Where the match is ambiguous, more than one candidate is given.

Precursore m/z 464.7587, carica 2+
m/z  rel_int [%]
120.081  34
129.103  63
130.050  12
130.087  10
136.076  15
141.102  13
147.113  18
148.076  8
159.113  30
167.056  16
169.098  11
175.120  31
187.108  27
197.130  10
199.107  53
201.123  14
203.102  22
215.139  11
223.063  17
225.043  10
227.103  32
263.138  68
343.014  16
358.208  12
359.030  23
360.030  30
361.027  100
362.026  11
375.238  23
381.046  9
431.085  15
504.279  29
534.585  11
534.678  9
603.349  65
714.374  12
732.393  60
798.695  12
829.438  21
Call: VPEVELSR (confidence 99%)
Bond coverage: 6 of 7
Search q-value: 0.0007
Precursor neutral mass: 927.503 Da
Order not fixed by the main ion series: L6-S7
Interpreted peaks: 175.120 y1, 375.238 y3, 504.279 y4, 603.349 y5, 732.393 y6, 829.438 y7, 197.130 b2, 358.208 y3-NH3, 714.374 y6-H2O

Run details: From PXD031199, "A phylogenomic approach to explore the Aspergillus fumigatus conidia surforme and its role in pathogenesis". Sample details: material: conidial surface peptides (trypsin shaving); medium: potato dextrose agar. Digestion enzyme: trypsin. MS instrument: Q Exactive HF.